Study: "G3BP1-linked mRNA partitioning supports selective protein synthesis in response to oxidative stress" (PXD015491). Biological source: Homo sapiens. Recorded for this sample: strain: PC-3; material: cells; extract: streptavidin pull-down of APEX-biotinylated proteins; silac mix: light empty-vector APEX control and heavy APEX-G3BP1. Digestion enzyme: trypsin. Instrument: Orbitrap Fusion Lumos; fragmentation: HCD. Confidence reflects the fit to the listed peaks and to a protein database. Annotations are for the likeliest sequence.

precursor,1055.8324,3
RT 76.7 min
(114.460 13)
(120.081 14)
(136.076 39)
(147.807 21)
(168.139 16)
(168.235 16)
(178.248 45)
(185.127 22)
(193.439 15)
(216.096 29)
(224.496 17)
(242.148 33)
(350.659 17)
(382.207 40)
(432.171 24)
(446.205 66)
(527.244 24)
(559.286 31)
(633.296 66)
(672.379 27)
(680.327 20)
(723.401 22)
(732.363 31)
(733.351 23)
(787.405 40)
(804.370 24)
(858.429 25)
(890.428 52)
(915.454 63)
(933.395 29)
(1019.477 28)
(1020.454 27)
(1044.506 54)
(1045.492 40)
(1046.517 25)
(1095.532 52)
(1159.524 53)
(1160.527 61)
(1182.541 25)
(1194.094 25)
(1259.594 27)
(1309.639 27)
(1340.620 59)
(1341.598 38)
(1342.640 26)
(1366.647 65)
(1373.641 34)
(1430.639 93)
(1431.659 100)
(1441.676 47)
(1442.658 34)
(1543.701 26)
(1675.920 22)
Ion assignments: 120.081 = immonium F; 185.127 = y1; 216.096 = b2; 242.148 = y2; 382.207 = y4-CH4SO; 432.171 = b4; 446.205 = y4; 527.244 = b5-H2O; 559.286 = y5; 672.379 = y6; 723.401 = y7-CH4SO; 787.405 = y7; 858.429 = y8; 915.454 = y9; 933.395 = b8-NH3; 1044.506 = y10; 1045.492 = b9-H2O; 1095.532 = y11-CH4SO; 1159.524 = y11; 1160.527 = y11 isotope; 1366.647 = y14-CH4SO; 1373.641 = y13; 1430.639 = y14; 1543.701 = y15
Possible peptides: {"NTESLFEELSSAGSGLIGDVDEGADLLGM(ox)GR(+10)": "99%"}
Molecular formula: C125[13C]6H211N31[15N]4O53S
Theoretical neutral mass: 3164.4695 Da
Matched intensity: 51%
Bond coverage: 15 of 30
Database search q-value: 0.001
Protein's organism: Homo sapiens